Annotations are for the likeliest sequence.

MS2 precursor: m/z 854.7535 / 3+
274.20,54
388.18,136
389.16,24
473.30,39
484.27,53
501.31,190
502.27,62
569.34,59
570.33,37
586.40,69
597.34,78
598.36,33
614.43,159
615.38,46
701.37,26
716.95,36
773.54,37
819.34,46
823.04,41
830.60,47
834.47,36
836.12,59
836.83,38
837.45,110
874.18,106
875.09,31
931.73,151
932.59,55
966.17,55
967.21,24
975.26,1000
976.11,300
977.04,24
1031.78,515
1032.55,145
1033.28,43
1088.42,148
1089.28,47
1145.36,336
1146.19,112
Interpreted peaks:
716.95	y12^2
773.54	y13^2 +I
830.60	y14^2 +N
874.18	y15^2 +S
931.73	y16^2 +D
975.26	y17^2 +S
1031.78	y18^2 +I
1088.42	y19^2 +L
1145.36	y20^2 +N
274.20	b2 +C[Carbamidomethyl]L
388.18	b3 +N
501.31	b4 +L
614.43	b5 +I
701.37	b6 +S
966.17	y17-18^2
484.27	b4-17
597.34	b5-17
473.30	a4
389.16	b3 iso1
502.27	b4 iso1
598.36	b5-17 iso1
615.38	b5 iso1
Interpretation: C[Carbamidomethyl]LNLISDSNINNSSVAEKEE[Carbamidomethyl]IR (10%); or C[Carbamidomethyl]LNLISDSNINNSSVAEKE[Carbamidomethyl]EIR (10%); or C[Carbamidomethyl]LNLISDSNINNSSVAE[Carbamidomethyl]KEEIR (10%); or something unlisted (70%)
Same sequence; the site is what is uncertain.

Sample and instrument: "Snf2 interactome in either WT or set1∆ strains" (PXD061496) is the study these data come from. Sampled organism(s): Saccharomyces cerevisiae. The study asks whether the histone H3K4 methyltransferase complex SET1C/COMPASS interacts with and methylates the SWI/SNF remodeler subunit Snf2 in vivo. GFP-tagged Snf2 was affinity-purified with GFP nanobodies from wild-type and set1 deletion yeast strains (three biological replicates each, plus untagged controls), and co-purifying proteins and modifications were identified by LC-MS/MS. Sample details: material: Snf2-GFP affinity purification; extract: GFP nanobody pull-down, in-gel trypsin digest. Protease for the digest: trypsin. The mass spectrometer was Orbitrap Fusion. Expect fragment mass errors of up to 0.5 m/z.